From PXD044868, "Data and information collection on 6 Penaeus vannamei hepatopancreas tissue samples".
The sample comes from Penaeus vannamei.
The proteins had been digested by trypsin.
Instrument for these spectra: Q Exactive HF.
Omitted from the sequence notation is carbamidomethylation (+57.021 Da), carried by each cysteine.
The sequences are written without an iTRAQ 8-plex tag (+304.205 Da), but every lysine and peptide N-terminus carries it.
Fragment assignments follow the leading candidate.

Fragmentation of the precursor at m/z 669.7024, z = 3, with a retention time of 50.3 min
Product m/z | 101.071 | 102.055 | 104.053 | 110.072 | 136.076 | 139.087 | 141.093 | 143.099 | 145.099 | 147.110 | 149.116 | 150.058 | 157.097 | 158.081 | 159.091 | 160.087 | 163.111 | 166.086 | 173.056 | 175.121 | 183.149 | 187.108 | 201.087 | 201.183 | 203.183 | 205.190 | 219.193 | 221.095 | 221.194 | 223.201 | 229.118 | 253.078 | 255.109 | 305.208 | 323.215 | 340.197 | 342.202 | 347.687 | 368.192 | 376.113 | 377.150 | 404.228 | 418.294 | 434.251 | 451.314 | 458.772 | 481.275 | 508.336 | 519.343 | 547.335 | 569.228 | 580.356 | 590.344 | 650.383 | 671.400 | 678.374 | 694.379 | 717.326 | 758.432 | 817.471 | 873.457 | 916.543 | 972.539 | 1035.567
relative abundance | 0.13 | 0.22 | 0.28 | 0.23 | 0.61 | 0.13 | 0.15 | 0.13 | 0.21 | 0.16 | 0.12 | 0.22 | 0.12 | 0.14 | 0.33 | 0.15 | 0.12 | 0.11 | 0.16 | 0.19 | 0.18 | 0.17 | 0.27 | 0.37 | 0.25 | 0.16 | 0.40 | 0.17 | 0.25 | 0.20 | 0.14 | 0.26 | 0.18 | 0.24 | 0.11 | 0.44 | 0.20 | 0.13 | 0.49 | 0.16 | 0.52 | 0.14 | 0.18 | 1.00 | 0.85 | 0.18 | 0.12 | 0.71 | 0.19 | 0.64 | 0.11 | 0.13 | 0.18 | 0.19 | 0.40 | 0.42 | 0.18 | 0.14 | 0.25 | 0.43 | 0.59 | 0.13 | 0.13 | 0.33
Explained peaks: 451.314 [y(1) +K], 508.336 [y(2) +G], 671.400 [y(3) +Y], 758.432 [y(4) +S], 873.457 [y(5) +N[Deamidated]], 972.539 [y(6) +V], 434.251 [b(1) +E], 547.335 [b(2) +I], 694.379 [b(3) +M[Oxidation]], 1035.567 [b(6) +LLD], 519.343 [a(2)], 342.202 [internal-LLD], 102.055 [imm(E)], 104.053 [imm(M)], 136.076 [imm(Y)]
Peptide matches:
  EIM[Oxidation]LLDVN[Deamidated]SYGK - 0.99
Modified residues: oxidation on M3 and deamidation on N8 | Elemental formula: C75[13C]14H147N19[15N]2O28S | Error: -0.1 ppm | Share of listed intensity explained: 39% | Backbone bonds with an ion: 9 of 11 | From protein: Gamma-interferon-inducible lysosomal thiol reductase (C7M84_018780, A0A423SGN1) | Position in protein: 56-67 | Species: Penaeus vannamei | Observed mass: 2006.085 Da | Order taken from the database: L4-D6